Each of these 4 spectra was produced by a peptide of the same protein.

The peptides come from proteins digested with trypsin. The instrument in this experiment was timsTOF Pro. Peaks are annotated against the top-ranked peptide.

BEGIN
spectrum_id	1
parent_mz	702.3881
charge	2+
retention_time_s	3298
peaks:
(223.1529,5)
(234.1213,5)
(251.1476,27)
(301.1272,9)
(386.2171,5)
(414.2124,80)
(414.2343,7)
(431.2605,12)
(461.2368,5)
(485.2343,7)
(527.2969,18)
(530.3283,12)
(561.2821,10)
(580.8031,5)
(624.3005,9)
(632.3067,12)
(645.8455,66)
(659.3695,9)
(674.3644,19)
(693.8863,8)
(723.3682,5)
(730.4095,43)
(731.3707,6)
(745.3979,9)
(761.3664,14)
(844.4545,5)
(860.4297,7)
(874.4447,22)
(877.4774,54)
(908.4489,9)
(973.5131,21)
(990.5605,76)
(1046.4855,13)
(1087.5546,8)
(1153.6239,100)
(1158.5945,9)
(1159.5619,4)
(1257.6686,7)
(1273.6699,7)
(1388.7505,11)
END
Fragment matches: 431.2605 y4; 530.3283 y5; 659.3695 y6; 730.4095 y7; 877.4774 y8; 990.5605 y9; 1153.6239 y10; 645.8455 y11 2+; 251.1476 b2; 414.2124 b3; 527.2969 b4; 674.3644 b5; 745.3979 b6; 874.4447 b7; 973.5131 b8; 1087.5546 b9; 1158.5945 b10; 1257.6686 b11; 414.2343 y4-NH3; 223.1529 a2; 386.2171 a3; 301.1272 int. HY; 461.2368 int. LFAE; 561.2821 int. HYLF
Putative peptide: IHYLFAEVNAVK
Certainty: confident, 99%

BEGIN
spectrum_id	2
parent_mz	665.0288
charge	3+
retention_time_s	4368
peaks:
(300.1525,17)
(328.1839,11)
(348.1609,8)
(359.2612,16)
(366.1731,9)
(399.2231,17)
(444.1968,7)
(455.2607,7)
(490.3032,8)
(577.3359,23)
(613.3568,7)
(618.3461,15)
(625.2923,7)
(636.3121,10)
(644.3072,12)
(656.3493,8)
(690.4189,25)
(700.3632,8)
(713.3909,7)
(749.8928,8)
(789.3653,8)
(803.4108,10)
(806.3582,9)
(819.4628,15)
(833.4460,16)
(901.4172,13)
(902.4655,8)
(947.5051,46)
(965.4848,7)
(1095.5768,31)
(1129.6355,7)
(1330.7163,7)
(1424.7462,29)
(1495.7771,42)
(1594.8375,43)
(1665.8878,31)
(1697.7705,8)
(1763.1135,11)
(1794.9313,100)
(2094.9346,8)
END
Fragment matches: 359.2612 y3; 490.3032 y4; 577.3359 y5; 690.4189 y6; 819.4628 y7; 1095.5768 y9; 1424.7462 y12; 1495.7771 y13; 1594.8375 y14; 1665.8878 y15; 833.4460 y15 2+; 1794.9313 y16; 947.5051 y17 2+; 328.1839 b3; 399.2231 b4; 700.3632 b13-NH3 2+; 300.1525 int. VEA
Putative peptide: VVEAVANSKFEELSMVLK
Certainty: confident, 99%

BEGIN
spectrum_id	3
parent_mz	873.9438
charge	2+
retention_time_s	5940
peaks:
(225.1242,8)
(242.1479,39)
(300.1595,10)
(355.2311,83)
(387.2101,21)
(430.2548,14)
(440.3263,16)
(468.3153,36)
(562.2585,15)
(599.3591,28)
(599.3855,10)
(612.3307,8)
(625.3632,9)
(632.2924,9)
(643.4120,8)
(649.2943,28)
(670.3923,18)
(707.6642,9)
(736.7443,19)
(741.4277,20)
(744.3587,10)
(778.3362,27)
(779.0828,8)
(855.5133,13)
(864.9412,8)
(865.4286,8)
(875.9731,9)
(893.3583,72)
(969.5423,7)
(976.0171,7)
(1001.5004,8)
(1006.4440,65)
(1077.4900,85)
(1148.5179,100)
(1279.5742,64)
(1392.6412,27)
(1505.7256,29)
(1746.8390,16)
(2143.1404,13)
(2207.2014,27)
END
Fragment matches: 562.2585 y4; 649.2943 y5; 778.3362 y6; 893.3583 y7; 1006.4440 y8; 1077.4900 y9; 1148.5179 y10; 1279.5742 y11; 1392.6412 y12; 1505.7256 y13; 242.1479 b2; 355.2311 b3; 468.3153 b4; 599.3591 b5; 670.3923 b6; 741.4277 b7; 969.5423 b9; 744.3587 y13-H2O 2+; 225.1242 b2-NH3; 864.9412 p-H2O 2+; 865.4286 p-NH3 2+
Putative peptide: LQIIMAALDESDNWK
Certainty: confident, 99%

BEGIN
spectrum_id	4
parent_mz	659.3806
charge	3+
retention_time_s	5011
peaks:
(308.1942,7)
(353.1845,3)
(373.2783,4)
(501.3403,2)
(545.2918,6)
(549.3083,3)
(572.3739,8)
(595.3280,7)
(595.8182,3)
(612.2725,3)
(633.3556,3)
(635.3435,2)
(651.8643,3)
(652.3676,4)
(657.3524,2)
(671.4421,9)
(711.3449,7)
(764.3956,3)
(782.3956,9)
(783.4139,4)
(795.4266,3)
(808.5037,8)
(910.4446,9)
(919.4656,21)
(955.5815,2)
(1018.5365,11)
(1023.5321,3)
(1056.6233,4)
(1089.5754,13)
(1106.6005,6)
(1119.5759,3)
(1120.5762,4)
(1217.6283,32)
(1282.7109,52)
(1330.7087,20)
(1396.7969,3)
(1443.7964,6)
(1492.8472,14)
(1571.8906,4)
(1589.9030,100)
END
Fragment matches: 373.2783 y3; 501.3403 y4; 572.3739 y5; 671.4421 y6; 808.5037 y7; 955.5815 y8; 1056.6233 y9; 1282.7109 y11; 1492.8472 y13; 1589.9030 y14; 633.3556 y11-NH3 2+; 1571.8906 y14-H2O; 308.1942 int. PPL; 612.2725 int. PETFH; 711.3449 int. PETFHV
Putative peptide: ATLTPPLPETFHVAQLLK
Certainty: confident, 99%

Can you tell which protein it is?
Vitellogenin (LOC115192166, A0A674F724, Salmo trutta).